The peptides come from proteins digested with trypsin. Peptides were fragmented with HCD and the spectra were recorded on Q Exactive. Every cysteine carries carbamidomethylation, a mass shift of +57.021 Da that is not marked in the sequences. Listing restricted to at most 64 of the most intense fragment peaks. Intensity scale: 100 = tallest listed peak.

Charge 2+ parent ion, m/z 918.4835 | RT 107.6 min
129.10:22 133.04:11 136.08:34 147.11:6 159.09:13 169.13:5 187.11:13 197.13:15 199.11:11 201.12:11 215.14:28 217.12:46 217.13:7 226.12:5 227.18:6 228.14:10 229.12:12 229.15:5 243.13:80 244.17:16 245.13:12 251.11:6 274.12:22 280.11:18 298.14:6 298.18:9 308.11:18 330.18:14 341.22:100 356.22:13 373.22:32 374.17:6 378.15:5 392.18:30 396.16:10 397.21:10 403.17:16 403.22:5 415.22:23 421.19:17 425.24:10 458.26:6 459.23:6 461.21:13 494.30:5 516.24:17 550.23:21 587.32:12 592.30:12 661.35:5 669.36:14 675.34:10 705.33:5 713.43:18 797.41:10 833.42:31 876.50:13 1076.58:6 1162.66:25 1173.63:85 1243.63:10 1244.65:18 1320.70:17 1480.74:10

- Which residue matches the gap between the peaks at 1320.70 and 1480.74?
  Measured gap 160.04 versus residue mass 160.03: a match to cysteine (C) with carbamidomethylation.

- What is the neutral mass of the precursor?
  1834.952 Da [(m/z − 1.00728) × 2].

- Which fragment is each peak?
  129.10 → y1-H2O
133.04 → immonium C(cam)
136.08 → immonium Y
147.11 → y1
215.14 → a2
217.13 → int(FP-CO)
243.13 → b2
244.17 → y2
245.13 → int(FP)
274.12 → int(IC)
280.11 → int(CF-CO)
298.14 → int(PAE)
308.11 → int(CF)
341.22 → y3
356.22 → b3
373.22 → int(PFK)
403.17 → int(EIC)
421.19 → int(ICF)
461.21 → int(PAEY)
516.24 → b4
550.23 → int(EICF)
587.32 → y10^2
713.43 → y6
797.41 → y13^2
876.50 → y7
1076.58 → y9
1173.63 → y10
1320.70 → y11
1480.74 → y12

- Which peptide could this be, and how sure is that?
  {"IEICFPAEYPFKPPK": "99%"}

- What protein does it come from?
  E2 ubiquitin-conjugating enzyme (NEMVEDRAFT_v1g235862, A7SRR4), residues 53 to 67.

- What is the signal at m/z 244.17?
  At m/z 244.17 the ion is y2, which denotes the last 2 residues (PK), charge 1+.

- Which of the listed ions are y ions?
  y1, y2, y3, y6, y7, y9, y10, y11, y12 and y13.